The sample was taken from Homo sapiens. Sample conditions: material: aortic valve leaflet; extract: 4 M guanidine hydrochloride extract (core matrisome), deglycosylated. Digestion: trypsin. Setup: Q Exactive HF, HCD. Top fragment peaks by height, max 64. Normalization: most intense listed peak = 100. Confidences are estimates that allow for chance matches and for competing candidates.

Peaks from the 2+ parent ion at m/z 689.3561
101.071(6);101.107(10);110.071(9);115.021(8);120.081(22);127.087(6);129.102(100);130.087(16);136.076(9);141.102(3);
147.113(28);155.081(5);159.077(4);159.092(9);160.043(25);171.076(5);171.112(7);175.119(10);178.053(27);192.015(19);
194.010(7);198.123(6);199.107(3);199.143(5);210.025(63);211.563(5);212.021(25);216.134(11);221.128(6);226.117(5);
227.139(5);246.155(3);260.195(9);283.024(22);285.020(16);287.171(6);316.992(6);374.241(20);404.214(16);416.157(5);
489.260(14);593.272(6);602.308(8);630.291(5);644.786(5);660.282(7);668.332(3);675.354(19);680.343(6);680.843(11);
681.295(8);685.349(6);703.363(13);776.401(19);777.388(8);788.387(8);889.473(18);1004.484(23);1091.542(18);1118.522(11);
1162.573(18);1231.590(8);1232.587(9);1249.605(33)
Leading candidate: KSASDLTWDNLK
Reliability: 99%
Modified residues: none | Elemental formula: C60H96N16O21 | Calculated monoisotopic mass: 1376.6936 Da | Precursor mass error: +2.9 ppm | Backbone bonds with an ion: 10 of 11 | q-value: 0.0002 | Source protein: Serotransferrin (TF, P02787) | Residues: 453-464 | Species: Homo sapiens
Peak labels:
  147.11 y1
  260.20 y2
  374.24 y3
  489.26 y4
  675.35 y5
  776.40 y6
  889.47 y7
  1091.54 y9
  1162.57 y10
  1249.61 y11
  216.13 b2
  287.17 b3
  602.31 b6
  703.36 b7
  1004.48 b9
  1118.52 b10
  1231.59 b11
  129.10 y1-18
  130.09 y1-17
  1232.59 y11-17
  198.12 b2-18
  199.11 b2-17
  685.35 b7-18
  101.11 a1
  680.34 parent-18^2
  680.84 parent-17^2
  159.08 internal SA
  416.16 internal WDN
  159.09 immonium W